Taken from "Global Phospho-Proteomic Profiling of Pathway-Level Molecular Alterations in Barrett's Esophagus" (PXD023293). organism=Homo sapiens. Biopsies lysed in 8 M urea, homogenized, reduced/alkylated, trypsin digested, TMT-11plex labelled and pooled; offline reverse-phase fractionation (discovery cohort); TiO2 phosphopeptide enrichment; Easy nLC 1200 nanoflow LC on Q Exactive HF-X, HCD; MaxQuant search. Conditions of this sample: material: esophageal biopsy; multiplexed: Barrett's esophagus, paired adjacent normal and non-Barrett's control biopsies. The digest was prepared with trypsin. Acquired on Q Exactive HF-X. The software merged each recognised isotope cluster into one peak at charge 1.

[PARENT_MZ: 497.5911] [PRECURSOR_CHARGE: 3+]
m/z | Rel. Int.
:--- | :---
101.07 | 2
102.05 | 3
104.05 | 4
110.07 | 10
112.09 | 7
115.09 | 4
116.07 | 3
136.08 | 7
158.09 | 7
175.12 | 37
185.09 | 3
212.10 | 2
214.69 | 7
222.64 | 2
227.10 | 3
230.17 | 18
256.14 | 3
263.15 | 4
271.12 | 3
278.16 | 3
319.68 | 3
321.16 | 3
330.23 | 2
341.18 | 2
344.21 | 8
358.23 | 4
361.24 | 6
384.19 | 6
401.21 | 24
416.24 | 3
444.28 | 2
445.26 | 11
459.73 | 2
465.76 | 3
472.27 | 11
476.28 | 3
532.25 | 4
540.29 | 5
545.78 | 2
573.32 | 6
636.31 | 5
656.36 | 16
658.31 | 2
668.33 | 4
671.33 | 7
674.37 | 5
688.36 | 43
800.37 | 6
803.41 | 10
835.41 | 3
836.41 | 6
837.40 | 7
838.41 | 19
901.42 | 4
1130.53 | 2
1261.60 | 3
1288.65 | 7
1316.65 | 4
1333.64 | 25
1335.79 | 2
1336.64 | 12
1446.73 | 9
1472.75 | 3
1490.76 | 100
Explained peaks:
175.12  y1 +R
401.21  y3 +PE
688.36  y5 +MR
459.73  y7++ +TE
344.21  b1 +[+229.1629]-N
472.27  b2 +Q
573.32  b3 +T
674.37  b4 +T
803.41  b5 +E
545.78  b7++ +MR
1316.65  b9 +PE
158.09  y1-NH3
384.19  y3-NH3
540.29  y4-NH3
671.33  y5-NH3
800.37  y6-NH3
901.42  y7-NH3
1130.53  y9-NH3
656.36  b4-H2O
444.28  a2
1288.65  a9
1490.76  prec
101.07  immonium Q
102.05  immonium E
104.05  immonium M
112.09  immonium R-NH3
230.17  tag ion
ID: [+229.1629]-NQTTEMRPER
Certainty: 99%
Modified residues: a TMT 6/10/11-plex tag on the N-terminus
Molecular formula: C57[13C]4H104N19[15N]O21S
Mass error: +0.3 ppm
Matched intensity: 64%
Backbone bonds with an ion: 7 of 9
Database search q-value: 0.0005
Residues the ladder does not order: M6-R7, P8-E9